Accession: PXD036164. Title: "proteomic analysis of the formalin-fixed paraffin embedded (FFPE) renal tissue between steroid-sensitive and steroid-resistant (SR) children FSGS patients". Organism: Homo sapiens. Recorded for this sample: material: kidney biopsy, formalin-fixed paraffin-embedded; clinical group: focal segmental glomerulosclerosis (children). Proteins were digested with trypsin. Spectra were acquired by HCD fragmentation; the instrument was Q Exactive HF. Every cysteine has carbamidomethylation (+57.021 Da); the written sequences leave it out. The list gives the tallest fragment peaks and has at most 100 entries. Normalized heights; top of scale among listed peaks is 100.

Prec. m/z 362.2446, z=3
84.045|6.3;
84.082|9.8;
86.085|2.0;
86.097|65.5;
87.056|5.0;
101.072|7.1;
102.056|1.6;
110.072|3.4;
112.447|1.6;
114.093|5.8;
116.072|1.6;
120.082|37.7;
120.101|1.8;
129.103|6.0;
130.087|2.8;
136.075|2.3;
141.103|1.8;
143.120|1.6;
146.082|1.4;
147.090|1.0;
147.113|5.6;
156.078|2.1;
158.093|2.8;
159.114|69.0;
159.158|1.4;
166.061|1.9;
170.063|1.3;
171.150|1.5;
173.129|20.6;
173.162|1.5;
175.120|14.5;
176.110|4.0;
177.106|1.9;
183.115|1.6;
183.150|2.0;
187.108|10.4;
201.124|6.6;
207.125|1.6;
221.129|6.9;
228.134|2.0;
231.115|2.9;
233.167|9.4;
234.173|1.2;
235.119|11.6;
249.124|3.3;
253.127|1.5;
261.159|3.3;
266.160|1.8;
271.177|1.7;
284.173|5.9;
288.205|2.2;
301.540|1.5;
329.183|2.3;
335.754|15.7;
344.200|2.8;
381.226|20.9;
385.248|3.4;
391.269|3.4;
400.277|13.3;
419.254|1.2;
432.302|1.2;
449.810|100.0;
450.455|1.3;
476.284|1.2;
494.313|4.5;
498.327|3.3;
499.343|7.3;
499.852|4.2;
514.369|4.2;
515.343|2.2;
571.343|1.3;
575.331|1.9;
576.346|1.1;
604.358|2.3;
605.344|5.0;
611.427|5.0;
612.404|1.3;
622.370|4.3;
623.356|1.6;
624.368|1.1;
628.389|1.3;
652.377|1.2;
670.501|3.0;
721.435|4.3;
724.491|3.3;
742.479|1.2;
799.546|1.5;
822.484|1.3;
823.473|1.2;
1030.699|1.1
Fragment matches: y1 at 175.120, y2 at 288.205, y4 at 514.369, y5 at 670.501, y5²⁺ at 335.754, y6 at 799.546, y6²⁺ at 400.277, y7²⁺ at 449.810, y8²⁺ at 499.343, b2 at 187.108, b5 at 571.343, y1-NH3 at 158.093, y2-NH3 at 271.177, y6-H2O²⁺ at 391.269, a2 at 159.114, int VEK[+28.0313] at 385.248, immonium E-H2O at 84.045, immonium L/I at 86.097, immonium E at 102.056
Sequence: SVVEK[+28.0313]LILR, 90%
Mods: dimethylation on K5
Chemical formula: C50H93N13O13
Monoisotopic mass: 1083.7016 Da
Precursor error: +9.6 ppm
Backbone bonds with an ion: 7 of 8
Precursor neutral mass: 1083.712 Da
Stretches of unproven order: none